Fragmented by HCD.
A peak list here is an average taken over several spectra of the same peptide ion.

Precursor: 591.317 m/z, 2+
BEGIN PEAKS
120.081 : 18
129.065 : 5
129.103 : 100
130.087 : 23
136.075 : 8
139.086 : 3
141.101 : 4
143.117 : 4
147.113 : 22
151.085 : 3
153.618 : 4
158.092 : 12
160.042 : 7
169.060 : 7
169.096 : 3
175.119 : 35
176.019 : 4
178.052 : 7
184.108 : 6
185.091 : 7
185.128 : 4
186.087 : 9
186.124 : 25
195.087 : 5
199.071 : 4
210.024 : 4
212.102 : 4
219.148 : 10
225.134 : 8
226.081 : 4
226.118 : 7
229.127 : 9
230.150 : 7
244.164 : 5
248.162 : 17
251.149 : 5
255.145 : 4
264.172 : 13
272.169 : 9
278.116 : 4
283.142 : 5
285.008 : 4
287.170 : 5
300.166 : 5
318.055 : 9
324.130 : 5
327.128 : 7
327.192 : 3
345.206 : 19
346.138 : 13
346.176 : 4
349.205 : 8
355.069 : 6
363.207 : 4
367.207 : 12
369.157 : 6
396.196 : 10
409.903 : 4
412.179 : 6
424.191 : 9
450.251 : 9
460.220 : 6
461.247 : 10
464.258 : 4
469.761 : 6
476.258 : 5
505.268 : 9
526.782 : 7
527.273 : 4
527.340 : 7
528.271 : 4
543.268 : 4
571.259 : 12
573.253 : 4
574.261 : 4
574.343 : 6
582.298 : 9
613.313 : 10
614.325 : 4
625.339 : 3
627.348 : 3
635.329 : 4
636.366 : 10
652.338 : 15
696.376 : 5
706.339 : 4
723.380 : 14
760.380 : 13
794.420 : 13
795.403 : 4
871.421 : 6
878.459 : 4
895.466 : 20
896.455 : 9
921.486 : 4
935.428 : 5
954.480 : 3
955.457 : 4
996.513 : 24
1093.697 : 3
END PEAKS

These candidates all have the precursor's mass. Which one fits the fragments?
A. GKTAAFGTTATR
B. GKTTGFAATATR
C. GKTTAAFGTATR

Option C: GKTTAAFGTATR.

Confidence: 99%
Peaks accounted for:
175.119  y1
186.124  b2
996.513  y10
895.466  y9
120.081  immonium F
652.338  y6
723.380  y7
794.420  y8
158.092  y1-NH3
896.455  y9 iso1
505.268  y5
287.170  b3
169.096  b2-NH3